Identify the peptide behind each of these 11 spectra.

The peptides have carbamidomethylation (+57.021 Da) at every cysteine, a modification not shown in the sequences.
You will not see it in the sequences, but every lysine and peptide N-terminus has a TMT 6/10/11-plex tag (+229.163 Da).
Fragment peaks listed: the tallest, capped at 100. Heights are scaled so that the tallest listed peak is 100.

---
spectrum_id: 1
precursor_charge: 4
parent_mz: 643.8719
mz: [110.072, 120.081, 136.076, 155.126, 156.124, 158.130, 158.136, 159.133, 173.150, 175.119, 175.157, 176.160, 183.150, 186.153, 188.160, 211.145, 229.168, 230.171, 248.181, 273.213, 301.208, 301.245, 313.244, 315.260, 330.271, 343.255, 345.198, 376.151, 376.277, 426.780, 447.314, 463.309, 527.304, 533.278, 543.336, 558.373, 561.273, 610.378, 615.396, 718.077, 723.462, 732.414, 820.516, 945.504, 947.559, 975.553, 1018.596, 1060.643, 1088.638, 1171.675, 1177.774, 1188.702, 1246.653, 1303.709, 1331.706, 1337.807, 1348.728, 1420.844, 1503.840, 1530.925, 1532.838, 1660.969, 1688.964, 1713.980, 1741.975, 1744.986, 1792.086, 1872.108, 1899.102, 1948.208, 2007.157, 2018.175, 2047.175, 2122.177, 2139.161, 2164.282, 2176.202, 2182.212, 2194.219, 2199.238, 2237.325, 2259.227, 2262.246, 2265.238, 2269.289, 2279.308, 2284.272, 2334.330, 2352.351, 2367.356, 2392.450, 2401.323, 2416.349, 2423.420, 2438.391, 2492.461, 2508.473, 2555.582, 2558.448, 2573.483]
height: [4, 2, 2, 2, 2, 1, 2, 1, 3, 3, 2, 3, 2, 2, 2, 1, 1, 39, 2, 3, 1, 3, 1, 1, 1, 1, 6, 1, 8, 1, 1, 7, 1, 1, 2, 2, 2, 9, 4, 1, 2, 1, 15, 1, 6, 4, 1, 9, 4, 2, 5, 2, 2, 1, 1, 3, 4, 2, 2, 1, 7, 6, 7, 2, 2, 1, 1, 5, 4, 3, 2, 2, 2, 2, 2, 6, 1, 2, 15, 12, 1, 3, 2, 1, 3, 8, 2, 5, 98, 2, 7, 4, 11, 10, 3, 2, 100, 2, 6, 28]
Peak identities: y1 +K = 376.277, y2 +S = 463.309, y3 +F = 610.378, y4 +I = 723.462, y5 +P = 820.516, y6 +K = 1177.774, y7 +C = 1337.807, b1 +D = 345.198, b3 +SE = 561.273, b5 +GK = 975.553, b6 +L = 1088.638, y8-64 = 1420.844, y11-64 = 1948.208, y13-64 = 2164.282, b7-64 = 1171.675, b8-64 = 1331.706, b9-64 = 1688.964, b11-64 = 1899.102, a3 = 533.278, a5 = 947.559, a6 = 1060.643, Imm-F = 120.081, intact tag = 230.171
Peptide call: DSEGKLM(ox)CKPIFSK, probability 0.90
Precursor mass error: +0.3 ppm
Explained intensity: 26%
Species: Homo sapiens
Residues the ladder does not order: S2-E3, G4-K5

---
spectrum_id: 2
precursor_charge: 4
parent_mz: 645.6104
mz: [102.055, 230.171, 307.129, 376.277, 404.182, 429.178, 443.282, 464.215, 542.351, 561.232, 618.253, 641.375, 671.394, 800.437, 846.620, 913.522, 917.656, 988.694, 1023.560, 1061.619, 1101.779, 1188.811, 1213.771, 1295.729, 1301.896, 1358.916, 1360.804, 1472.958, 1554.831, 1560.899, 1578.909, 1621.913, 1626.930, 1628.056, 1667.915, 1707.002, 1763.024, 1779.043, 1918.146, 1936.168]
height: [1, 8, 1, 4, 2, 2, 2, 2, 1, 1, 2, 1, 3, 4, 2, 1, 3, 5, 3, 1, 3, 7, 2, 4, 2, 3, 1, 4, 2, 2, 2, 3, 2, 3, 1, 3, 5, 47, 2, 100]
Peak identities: y7 = 1061.619, y9 +PH = 1295.729, b2 +NV = 443.282, b3 +V = 542.351, b4 +E = 671.394, b5 +E = 800.437, b6 +L = 913.522, Imm-E = 102.055, intact tag = 230.171
Peptide call: NVVEELLSGNPHIEKESAR, probability 0.90
Precursor mass error: +0.2 ppm
Explained intensity: 11%
Species: Homo sapiens
Residues the ladder does not order: N1-V2, L7-N10, P11-H12, I13-R19

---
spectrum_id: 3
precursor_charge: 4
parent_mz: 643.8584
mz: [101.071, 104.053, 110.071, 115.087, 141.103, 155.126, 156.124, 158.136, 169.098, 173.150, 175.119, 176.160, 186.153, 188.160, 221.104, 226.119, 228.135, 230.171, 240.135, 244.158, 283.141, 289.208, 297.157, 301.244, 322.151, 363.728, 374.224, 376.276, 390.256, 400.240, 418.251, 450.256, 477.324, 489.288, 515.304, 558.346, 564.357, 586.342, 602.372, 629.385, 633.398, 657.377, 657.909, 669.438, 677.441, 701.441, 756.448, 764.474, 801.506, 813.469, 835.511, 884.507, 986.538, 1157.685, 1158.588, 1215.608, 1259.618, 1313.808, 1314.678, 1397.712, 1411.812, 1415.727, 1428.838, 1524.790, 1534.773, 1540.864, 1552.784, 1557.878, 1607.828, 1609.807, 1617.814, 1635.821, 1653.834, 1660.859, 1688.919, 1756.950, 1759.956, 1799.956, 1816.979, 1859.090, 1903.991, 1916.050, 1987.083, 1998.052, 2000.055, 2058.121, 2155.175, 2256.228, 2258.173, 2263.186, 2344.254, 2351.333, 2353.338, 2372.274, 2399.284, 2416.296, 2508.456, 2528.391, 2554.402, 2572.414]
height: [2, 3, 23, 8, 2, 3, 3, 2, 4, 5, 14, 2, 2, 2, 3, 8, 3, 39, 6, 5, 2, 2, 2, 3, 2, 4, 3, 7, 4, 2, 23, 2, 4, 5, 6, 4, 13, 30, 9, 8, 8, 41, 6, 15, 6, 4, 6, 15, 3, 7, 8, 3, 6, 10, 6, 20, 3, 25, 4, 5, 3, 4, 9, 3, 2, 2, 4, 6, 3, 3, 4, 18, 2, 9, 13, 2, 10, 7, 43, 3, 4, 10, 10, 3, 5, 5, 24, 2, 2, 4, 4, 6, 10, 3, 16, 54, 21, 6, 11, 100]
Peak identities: y1 +R = 175.119, y3 +HK = 669.438, y7 = 1313.808, y8 +D = 1428.838, y9 +E = 1557.878, y10 +M = 1688.919, y11 +A = 1759.956, y12 +G = 1816.979, y13 +V = 1916.050, y14 +A = 1987.083, y15 +A = 2058.121, y16 +P = 2155.175, y17 +T = 2256.228, b2 +ST = 418.251, b3 +P = 515.304, b4 +A = 586.342, b5 +A = 657.377, b6 +V = 756.448, b7 +G = 813.469, b8 +A = 884.507, b11 +MED = 1259.618, b15 = 1903.991, y8-17 = 1411.812, y9-17 = 1540.864, y12-17 = 1799.956, b2-18 = 400.240, b14-18 = 1756.950, a1 = 289.208, a2 = 390.256, a4 = 558.346, a5 = 629.385, precursor = 2572.414, internal AVG = 228.135, internal PAA = 240.135, Imm-M = 104.053, Imm-H = 110.071, intact tag = 230.171
Peptide call: STPAAVGAMEDKSAEHKR, probability 0.99
Precursor mass error: -0.1 ppm
Explained intensity: 56%
Species: Homo sapiens
Residues the ladder does not order: K12-E15, H16-K17

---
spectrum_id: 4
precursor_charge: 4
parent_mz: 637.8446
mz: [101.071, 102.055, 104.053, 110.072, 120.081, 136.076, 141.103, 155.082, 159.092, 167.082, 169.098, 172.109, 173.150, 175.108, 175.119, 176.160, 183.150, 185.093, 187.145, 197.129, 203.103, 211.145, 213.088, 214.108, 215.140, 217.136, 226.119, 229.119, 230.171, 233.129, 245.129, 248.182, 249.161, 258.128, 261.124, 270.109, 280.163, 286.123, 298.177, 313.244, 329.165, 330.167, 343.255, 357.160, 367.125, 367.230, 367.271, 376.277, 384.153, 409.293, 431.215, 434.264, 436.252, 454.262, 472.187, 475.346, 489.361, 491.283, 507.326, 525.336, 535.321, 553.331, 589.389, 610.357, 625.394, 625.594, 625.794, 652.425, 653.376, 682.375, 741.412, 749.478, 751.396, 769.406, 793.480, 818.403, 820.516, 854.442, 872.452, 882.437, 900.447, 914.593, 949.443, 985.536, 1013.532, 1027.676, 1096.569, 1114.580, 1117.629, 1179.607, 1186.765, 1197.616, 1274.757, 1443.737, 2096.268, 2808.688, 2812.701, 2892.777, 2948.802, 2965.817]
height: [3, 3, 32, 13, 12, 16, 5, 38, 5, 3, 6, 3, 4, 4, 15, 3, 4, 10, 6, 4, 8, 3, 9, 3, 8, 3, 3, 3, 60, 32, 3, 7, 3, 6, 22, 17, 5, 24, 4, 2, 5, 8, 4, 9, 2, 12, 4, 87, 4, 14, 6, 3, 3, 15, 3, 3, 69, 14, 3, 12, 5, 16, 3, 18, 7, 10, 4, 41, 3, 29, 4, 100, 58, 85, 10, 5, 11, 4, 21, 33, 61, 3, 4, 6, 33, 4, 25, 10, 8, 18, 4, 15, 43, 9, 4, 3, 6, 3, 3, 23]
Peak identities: y1 +K = 376.277, y2 +I = 489.361, y3 +Y = 652.425, y4 +P = 749.478, y5 +A = 820.516, b1 +H = 367.230, b2 +S = 454.262, b3 +V = 553.331, b4 +E = 682.375, b5 +S = 769.406, b6 +M = 900.447, b7 +I = 1013.532, b8 +T = 1114.580, b11 +TLD = 1443.737, b2-18 = 436.252, b3-18 = 535.321, b5-18 = 751.396, b6-18 = 882.437, b8-18 = 1096.569, b9-18 = 1197.616, a3 = 525.336, a5 = 741.412, a6 = 872.452, a7 = 985.536, internal AP-28 = 141.103, internal PG = 155.082, internal AP = 169.098, internal TT-28 = 175.108, internal DP-28 = 185.093, internal IT-28 = 187.145, internal IT-18 = 197.129, internal TT = 203.103, internal DP = 213.088, internal IT = 215.140, internal VE = 229.119, internal PY-28 = 233.129, internal PY = 261.124, internal DPG = 270.109, internal PGM = 286.123, internal TLD = 330.167, internal PGMA = 357.160, internal TTLD = 431.215, Imm-E = 102.055, Imm-M = 104.053, Imm-H = 110.072, Imm-Y = 136.076, intact tag = 230.171
Peptide call: HSVESMITTLDPGMAPYIK, probability 0.99
Precursor mass error: +0.4 ppm
Explained intensity: 76%
Species: Homo sapiens
Residues the ladder does not order: T9-D11, P12-M14

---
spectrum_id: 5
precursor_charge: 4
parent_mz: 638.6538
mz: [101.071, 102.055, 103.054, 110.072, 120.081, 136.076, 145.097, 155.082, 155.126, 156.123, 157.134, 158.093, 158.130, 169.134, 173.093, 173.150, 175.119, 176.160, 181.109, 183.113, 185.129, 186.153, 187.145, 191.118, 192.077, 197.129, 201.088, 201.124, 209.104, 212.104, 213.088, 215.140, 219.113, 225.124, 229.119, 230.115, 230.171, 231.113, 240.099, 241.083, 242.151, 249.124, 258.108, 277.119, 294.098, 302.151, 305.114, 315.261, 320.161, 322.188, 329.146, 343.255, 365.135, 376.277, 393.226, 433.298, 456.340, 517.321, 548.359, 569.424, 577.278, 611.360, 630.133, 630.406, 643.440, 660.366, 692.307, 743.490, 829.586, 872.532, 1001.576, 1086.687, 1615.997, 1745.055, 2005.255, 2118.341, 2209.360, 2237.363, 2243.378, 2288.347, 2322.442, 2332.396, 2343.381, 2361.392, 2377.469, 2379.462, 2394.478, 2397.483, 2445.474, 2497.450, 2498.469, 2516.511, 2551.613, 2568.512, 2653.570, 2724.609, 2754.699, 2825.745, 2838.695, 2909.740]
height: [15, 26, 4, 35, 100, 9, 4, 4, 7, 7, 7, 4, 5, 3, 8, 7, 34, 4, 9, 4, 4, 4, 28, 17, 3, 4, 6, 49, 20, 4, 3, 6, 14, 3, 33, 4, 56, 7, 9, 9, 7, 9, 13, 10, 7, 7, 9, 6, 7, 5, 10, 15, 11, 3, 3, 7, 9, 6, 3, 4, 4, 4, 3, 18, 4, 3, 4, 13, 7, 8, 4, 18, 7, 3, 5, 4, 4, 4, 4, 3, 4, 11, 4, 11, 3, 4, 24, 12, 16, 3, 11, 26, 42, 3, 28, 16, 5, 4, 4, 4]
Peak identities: y1 +R = 175.119, y4 +IFL = 548.359, y14 = 2209.360, b1 +L = 343.255, b2 +I = 456.340, b3 +I = 569.424, b14 = 2377.469, y1-17 = 158.093, a1 = 315.261, precursor = 2551.613, Imm-E = 102.055, Imm-F = 120.081, Imm-Y = 136.076, intact tag = 230.171
Peptide call: LIINSLYKNKEIFLR, probability 0.90
Precursor mass error: -0.4 ppm
Explained intensity: 29%
Species: Homo sapiens
Residues the ladder does not order: N4-E11, I12-L14

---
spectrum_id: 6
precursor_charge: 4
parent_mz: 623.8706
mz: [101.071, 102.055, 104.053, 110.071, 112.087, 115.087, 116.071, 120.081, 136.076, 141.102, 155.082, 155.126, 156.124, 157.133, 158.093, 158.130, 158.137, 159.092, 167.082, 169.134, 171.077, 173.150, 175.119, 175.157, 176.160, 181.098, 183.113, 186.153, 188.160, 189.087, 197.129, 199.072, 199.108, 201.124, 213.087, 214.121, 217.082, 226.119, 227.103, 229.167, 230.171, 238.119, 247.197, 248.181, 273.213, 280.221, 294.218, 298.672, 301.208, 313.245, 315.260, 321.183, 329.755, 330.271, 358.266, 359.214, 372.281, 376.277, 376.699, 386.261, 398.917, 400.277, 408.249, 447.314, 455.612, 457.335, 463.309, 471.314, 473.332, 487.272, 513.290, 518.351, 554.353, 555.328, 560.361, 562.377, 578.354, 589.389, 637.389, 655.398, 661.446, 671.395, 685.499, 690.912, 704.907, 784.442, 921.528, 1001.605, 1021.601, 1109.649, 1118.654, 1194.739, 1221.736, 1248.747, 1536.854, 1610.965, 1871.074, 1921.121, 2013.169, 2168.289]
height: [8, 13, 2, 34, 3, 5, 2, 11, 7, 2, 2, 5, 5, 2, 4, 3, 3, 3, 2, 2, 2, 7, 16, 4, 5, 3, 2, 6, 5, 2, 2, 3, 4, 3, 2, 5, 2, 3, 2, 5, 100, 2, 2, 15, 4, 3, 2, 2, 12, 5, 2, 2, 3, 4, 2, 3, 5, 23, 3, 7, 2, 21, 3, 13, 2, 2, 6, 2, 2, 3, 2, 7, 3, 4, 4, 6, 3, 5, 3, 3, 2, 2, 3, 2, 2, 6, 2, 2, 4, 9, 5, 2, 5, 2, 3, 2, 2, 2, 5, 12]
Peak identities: y1 +K = 376.277, y2 +S = 463.309, y3 +V = 562.377, y4 +V = 661.446, b1 +A = 301.208, b2 +V = 400.277, b4 +PG = 554.353, b5 +T = 655.398, b6 +E = 784.442, y1-18 = 358.266, y13-18 = 1921.121, b5-18 = 637.389, a1 = 273.213, a2 = 372.281, Imm-E = 102.055, Imm-H = 110.071, Imm-W = 159.092, intact tag = 230.171
Peptide call: AVPGTEVPGHKNWVVSK, probability 0.99
Precursor mass error: +0.5 ppm
Explained intensity: 43%
Species: Homo sapiens
Residues the ladder does not order: P3-G4, V7-W13

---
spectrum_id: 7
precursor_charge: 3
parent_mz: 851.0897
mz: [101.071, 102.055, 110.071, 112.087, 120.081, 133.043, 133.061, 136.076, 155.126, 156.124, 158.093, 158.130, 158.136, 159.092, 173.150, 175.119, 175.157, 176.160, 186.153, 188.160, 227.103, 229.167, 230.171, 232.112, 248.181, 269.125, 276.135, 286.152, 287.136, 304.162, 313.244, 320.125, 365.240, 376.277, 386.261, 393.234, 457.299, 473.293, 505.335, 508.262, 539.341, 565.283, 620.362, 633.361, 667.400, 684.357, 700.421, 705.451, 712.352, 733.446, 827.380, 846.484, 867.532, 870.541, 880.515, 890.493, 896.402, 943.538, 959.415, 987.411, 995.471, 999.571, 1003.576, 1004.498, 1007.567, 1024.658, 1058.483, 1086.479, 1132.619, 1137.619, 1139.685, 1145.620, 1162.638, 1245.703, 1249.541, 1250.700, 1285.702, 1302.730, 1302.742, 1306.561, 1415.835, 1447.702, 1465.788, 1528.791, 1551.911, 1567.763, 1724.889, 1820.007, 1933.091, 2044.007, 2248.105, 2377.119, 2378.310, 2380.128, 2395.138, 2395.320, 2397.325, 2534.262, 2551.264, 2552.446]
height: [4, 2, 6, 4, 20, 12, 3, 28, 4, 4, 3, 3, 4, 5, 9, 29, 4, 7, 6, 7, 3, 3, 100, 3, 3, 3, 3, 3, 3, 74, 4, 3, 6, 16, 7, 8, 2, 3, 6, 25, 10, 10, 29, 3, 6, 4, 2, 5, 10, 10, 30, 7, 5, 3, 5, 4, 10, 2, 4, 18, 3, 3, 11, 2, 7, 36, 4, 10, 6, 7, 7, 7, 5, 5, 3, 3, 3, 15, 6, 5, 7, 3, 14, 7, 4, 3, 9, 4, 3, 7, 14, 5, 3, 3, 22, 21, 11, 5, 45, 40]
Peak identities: y1 +R = 175.119, y2 +E = 304.162, y5 +NKD = 890.493, y6 +L = 1003.576, y7 +E = 1132.619, y8 +L = 1245.703, y9 +G = 1302.730, y10 +Y = 1465.788, y12 +CV = 1724.889, y15 +GFD = 2044.007, b1 +Y = 393.234, b2 +D = 508.262, b3 +G = 565.283, b4 +F = 712.352, b5 +D = 827.380, b6 +C = 987.411, b7 +V = 1086.479, b8 +Y = 1249.541, b9 +G = 1306.561, b15 = 2248.105, y1-17 = 158.093, y2-18 = 286.152, y2-17 = 287.136, y9-17 = 1285.702, a1 = 365.240, a4 = 684.357, a6 = 959.415, a7 = 1058.483, precursor = 2551.264, internal DGF = 320.125, internal LNKD = 700.421, Imm-E = 102.055, Imm-R-17 = 112.087, Imm-F = 120.081, Imm-C(cam) = 133.043, Imm-Y = 136.076, intact tag = 230.171
Peptide call: YDGFDCVYGLELNKDER, probability 0.99
Precursor mass error: +0.2 ppm
Explained intensity: 55%
Species: Homo sapiens
Residues the ladder does not order: N13-D15

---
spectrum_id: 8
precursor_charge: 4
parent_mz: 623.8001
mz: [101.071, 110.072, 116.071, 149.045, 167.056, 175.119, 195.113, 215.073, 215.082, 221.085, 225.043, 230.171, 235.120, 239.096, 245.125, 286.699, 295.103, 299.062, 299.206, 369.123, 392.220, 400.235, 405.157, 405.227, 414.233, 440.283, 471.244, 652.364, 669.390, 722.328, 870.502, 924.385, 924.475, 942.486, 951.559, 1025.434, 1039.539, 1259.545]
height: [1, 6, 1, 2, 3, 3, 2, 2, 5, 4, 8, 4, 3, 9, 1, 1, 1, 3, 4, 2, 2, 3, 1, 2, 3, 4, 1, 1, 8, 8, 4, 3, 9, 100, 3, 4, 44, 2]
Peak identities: y1 +R = 175.119, y6 = 722.328, y8 +SD = 924.385, y9 +T = 1025.434, y11 +PH = 1259.545, b4 = 669.390, b6^2+ +GT = 414.233, b7 +D = 942.486, b8 +P = 1039.539, y2-17 = 245.125, y3-17 = 405.157, b2-17 = 440.283, b4-17 = 652.364, b6-18^2+ = 405.227, b7-18 = 924.475, internal PP = 195.113, internal PH = 235.120, Imm-Q = 101.071, Imm-H = 110.072, intact tag = 230.171
Peptide call: RAPDGTDPPPPHTSDTQACSR, probability 0.90
Precursor mass error: +0.0 ppm
Explained intensity: 79%
Species: Homo sapiens
Residues the ladder does not order: R1-D4, G5-T6, P11-H12, S14-D15, T16-S20

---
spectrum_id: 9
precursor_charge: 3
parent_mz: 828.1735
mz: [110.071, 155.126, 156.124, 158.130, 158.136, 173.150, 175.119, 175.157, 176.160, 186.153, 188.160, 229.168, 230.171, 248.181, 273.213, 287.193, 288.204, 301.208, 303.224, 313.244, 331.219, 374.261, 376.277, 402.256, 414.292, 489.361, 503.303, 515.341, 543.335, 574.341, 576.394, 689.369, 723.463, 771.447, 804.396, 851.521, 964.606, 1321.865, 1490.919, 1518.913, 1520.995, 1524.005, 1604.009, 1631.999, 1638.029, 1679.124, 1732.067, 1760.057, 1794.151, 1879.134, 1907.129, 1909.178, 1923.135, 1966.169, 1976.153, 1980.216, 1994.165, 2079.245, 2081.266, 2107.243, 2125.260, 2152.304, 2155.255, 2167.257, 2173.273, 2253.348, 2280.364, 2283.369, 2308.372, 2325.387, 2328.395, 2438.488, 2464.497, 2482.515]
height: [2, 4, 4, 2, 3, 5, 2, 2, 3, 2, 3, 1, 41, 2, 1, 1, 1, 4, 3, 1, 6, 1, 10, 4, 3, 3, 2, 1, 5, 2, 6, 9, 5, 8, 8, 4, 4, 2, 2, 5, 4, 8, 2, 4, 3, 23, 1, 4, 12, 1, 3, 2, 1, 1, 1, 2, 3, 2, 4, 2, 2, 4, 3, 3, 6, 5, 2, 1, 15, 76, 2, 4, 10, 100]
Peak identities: y1 +K = 376.277, y2 +L = 489.361, y3 +S = 576.394, y4 +F = 723.463, y5 +Q = 851.521, y6 +L = 964.606, y7 +K = 1321.865, y8 +K = 1679.124, y9 +D = 1794.151, y10 +D = 1909.178, y11 +A = 1980.216, y12 +T = 2081.266, y13 +A = 2152.304, b1 +T = 331.219, b2 +A = 402.256, b3 +T = 503.303, b4 +A = 574.341, b5 +D = 689.369, b6 +D = 804.396, b8 +KK = 1518.913, b9 +L = 1631.999, b10 +Q = 1760.057, b11 +F = 1907.129, b12 +S = 1994.165, b13 +L = 2107.243, b12-18 = 1976.153, a1 = 303.224, a2 = 374.261, a8 = 1490.919, a9 = 1604.009, a10 = 1732.067, a11 = 1879.134, a12 = 1966.169, a13 = 2079.245, precursor = 2482.515, intact tag = 230.171
Peptide call: TATADDKKLQFSLK, probability 0.99
Precursor mass error: +0.4 ppm
Explained intensity: 58%
Species: Homo sapiens
Residues the ladder does not order: none

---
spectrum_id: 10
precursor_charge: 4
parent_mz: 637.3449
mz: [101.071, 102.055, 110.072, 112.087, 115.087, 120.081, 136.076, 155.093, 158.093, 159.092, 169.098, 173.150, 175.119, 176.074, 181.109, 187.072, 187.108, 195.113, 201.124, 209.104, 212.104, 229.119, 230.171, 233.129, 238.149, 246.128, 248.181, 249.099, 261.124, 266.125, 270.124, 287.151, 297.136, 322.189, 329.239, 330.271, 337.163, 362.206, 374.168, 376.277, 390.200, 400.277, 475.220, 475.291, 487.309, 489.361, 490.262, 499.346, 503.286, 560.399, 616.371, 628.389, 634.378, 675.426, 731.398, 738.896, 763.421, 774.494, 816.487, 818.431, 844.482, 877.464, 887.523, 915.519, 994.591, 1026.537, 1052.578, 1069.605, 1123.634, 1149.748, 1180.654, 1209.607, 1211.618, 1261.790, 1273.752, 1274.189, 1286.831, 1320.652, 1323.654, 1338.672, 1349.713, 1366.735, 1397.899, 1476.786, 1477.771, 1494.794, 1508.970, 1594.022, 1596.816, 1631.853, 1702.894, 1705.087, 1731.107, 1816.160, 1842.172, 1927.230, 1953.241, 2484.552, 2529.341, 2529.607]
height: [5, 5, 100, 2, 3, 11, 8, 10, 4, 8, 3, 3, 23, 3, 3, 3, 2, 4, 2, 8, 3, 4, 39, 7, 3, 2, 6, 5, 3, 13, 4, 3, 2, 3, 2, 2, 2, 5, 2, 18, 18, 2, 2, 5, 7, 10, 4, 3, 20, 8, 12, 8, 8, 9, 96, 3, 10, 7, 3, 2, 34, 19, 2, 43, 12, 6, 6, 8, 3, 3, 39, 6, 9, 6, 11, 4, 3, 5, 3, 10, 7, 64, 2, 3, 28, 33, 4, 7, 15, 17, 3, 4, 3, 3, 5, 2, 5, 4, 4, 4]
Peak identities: y1 +R = 175.119, y4 +VSE = 490.262, y6 +FK = 994.591, y7 +E = 1123.634, y10 +QWG = 1494.794, y11 +H = 1631.853, y12 +A = 1702.894, b1 +C = 390.200, b2 +I = 503.286, b3 +L = 616.371, b4 +D = 731.398, b5 +L = 844.482, b6 +A = 915.519, b7 +H = 1052.578, y1-17 = 158.093, y3-17 = 374.168, y10-18 = 1476.786, y10-17 = 1477.771, y10-18^2+ = 738.896, a1 = 362.206, a2 = 475.291, a5 = 816.487, a6 = 887.523, internal VS-18 = 169.098, internal AH-28 = 181.109, internal GE = 187.072, internal VS = 187.108, internal LD-28 = 201.124, internal AH = 209.104, internal LD = 229.119, internal HQ = 266.125, internal LAH = 322.189, internal AHQ = 337.163, internal EFK = 634.378, Imm-Q = 101.071, Imm-E = 102.055, Imm-H = 110.072, Imm-R-17 = 112.087, Imm-F = 120.081, Imm-W = 159.092, intact tag = 230.171
Peptide call: CILDLAHQWGEFKVSER, probability 0.99
Precursor mass error: -0.5 ppm
Explained intensity: 59%
Species: Homo sapiens
Residues the ladder does not order: Q8-G10, F12-K13, V14-E16

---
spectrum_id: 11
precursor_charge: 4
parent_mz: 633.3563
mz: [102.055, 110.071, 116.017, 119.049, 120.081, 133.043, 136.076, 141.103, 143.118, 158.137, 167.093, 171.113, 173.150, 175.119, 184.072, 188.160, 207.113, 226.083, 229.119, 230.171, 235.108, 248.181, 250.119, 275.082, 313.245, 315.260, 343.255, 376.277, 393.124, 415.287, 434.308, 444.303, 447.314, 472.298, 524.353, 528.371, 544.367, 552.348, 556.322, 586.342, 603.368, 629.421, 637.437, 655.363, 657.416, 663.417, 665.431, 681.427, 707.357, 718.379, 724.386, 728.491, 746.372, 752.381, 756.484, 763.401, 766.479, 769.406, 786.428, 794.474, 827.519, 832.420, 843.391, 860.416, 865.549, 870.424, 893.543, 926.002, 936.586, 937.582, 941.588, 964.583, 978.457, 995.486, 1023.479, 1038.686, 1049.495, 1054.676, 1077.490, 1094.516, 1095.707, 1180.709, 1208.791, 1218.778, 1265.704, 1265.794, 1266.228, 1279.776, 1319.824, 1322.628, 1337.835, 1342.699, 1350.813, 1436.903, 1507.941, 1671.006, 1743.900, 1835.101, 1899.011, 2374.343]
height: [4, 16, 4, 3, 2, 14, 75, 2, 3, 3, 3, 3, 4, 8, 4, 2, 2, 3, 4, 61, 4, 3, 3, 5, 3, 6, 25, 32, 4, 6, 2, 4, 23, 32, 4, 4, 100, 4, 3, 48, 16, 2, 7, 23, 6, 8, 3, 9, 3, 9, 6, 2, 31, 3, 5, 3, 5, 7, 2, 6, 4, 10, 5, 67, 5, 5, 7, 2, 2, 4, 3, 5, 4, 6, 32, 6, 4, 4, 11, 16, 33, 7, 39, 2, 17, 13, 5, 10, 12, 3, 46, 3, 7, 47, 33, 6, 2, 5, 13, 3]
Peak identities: y1 +K = 376.277, y2 +A = 447.314, y3 +P = 544.367, y4 +H = 681.427, y5 +K = 1038.686, y6 +G = 1095.707, y7 +L = 1208.791, y8 +E = 1337.835, y9 +V = 1436.903, y10 +A = 1507.941, y11 +Y = 1671.006, b1 +L = 343.255, b2 +E = 472.298, b3 +N = 586.342, b4 +C = 746.372, b5 +N = 860.416, b6 +Y = 1023.479, b7 +A = 1094.516, b9 +VE = 1322.628, y4-18 = 663.417, y8-18 = 1319.824, b5-17 = 843.391, b7-17 = 1077.490, a1 = 315.260, a2 = 444.303, a4 = 718.379, a5 = 832.420, a6 = 995.486, precursor^2+ = 1265.704, internal AV-28 = 143.118, internal AV = 171.113, internal YA-28 = 207.113, internal VE = 229.119, internal YA = 235.108, internal NC = 275.082, internal GK = 415.287, internal LGK = 528.371, internal GKH = 552.348, internal ELGK = 657.416, internal LGKH = 665.431, Imm-E = 102.055, Imm-H = 110.071, Imm-C(cam) = 133.043, Imm-Y = 136.076, intact tag = 230.171
Peptide call: LENCNYAVELGKHPAK, probability 0.99
Precursor mass error: -0.8 ppm
Explained intensity: 77%
Species: Homo sapiens
Residues the ladder does not order: none

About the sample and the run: The sample was taken from Homo sapiens. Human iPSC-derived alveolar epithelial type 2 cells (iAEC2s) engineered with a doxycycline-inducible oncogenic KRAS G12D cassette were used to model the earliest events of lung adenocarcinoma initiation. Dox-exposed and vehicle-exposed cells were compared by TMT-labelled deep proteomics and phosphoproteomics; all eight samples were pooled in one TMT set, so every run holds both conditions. Protease used: trypsin. Instrument of acquisition: Q Exactive HF-X. Fragment peaks have been charge-reduced to 1+ wherever their charge could be determined.